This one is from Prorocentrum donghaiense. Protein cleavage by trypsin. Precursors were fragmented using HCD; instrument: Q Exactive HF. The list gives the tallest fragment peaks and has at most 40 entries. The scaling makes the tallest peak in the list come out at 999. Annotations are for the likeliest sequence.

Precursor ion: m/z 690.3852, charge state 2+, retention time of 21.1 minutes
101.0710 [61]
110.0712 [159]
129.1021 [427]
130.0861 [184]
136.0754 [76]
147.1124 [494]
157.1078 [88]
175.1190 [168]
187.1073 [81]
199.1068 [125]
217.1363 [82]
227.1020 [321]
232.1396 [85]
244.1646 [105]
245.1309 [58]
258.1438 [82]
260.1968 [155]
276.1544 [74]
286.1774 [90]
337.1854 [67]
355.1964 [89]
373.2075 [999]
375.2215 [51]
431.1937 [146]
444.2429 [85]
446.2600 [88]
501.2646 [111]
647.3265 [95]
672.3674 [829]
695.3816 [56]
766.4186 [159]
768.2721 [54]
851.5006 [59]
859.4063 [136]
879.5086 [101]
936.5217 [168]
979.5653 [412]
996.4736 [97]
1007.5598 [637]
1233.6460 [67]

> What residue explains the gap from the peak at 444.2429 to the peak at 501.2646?
The step is 57.0217; glycine (G) has residue mass 57.0215 and matches it.

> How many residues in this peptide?
Number of residues: 14.

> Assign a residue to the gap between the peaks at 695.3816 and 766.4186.
The gap amounts to 71.0370; the matching residue is alanine (A) at residue mass 71.0371.

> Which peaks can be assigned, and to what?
[(147.1124, "y1"), (276.1544, "y2"), (373.2075, "y3"), (444.2429, "y4"), (501.2646, "y5"), (695.3816, "b7"), (766.4186, "b8"), (879.5086, "b9"), (936.5217, "b10"), (1007.5598, "b11"), (1233.6460, "b13"), (129.1021, "y1-H2O"), (130.0861, "y1-NH3"), (258.1438, "y2-H2O"), (355.1964, "y3-H2O"), (979.5653, "a11"), (199.1068, "int PE-CO"), (227.1020, "int PE")]

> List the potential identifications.
RPAEVAAAIGAPEK - 0.99

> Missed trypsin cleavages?
Missed cleavages: none.

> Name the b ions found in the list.
b7, b8, b9, b10, b11 and b13.

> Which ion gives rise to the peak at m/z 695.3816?
The signal at m/z 695.3816 is annotated b7: the first 7 residues (RPAEVAA), charge 1+.